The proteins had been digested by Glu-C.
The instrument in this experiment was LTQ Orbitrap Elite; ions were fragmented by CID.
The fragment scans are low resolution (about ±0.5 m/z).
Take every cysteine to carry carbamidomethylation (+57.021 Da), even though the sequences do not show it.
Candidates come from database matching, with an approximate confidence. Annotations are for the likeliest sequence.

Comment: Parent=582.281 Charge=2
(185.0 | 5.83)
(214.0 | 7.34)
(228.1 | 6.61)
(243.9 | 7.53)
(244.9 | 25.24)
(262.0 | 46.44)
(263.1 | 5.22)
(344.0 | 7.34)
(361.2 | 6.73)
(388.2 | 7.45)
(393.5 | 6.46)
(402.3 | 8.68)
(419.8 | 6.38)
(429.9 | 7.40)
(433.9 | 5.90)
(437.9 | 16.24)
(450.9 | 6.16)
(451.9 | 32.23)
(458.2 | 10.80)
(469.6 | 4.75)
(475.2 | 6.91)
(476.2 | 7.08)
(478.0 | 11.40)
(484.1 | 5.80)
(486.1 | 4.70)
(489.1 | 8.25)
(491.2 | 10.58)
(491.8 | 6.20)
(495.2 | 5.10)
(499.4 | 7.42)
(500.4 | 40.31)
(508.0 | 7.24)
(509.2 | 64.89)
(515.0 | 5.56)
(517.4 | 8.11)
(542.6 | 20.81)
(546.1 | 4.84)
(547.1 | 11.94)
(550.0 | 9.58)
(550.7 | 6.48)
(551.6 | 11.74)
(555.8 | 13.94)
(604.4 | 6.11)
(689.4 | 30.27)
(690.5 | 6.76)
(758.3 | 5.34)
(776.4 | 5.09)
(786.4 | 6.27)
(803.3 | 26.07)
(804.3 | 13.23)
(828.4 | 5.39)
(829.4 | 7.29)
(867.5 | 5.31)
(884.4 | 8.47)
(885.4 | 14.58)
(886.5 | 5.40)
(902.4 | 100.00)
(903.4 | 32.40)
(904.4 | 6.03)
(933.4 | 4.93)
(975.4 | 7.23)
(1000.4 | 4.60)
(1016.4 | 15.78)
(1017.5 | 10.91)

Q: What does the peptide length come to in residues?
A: 11 residues.

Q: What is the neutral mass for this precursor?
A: 1162.547 Da, i.e. (m/z − 1.00728) × 2.

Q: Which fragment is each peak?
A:
ion	m/z
b(9)	902.4
y(2)	262.0
b(9) M+1	903.4
b(9)^2	451.9
b(7)	689.4
b(8)	803.3
b(10)	1016.4
b(9)-17	885.4
b(8) M+1	804.3
b(10) M+1	1017.5
y(4)-17	458.2
b(8)^2	402.3
b(9)-18	884.4
b(5)	489.1
b(4)	388.2
y(9)	975.4
y(4)	475.2
b(7) M+1	690.5
y(3)	361.2
b(8)-17	786.4
y(5)	604.4
b(9)-17 M+1	886.5
y(7)-18	758.3
y(7)	776.4

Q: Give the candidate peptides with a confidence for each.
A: TSAKTAENVNE 99%

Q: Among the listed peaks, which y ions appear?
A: y2, y3, y4, y5, y7 and y9.

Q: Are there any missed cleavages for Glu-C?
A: 1; cleavage was missed after E7.

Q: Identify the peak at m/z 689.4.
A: What appears at m/z 689.4 is b(7), namely the first 7 residues (TSAKTAE), charge 1+.